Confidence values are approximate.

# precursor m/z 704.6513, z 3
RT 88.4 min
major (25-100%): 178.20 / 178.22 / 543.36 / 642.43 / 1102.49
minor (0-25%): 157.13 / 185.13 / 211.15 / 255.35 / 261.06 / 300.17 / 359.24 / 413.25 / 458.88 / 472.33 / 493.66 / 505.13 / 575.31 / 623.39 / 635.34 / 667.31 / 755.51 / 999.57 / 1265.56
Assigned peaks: y8 1102.49, y9 +Y 1265.56, b2 +IA 185.13, a2 157.13
Peptide call: IAFWDDVYGFKMSC[Carbamidomethyl]MK[GG] 35%; or IAFWDDVYGFK[GG]MSC[Carbamidomethyl]MK 25%
The doubt is over which residue is modified.
Observed mass: 2110.932 Da

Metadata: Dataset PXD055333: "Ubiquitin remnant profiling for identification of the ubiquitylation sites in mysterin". Organism: Homo sapiens. Sample details: strain: HEK293T; material: cells; genotype: mysterin wild type overexpression; extract: K-ε-GG ubiquitin remnant peptide enrichment. The digestion used trypsin. Instrument and fragmentation method: Orbitrap Fusion Lumos, HCD.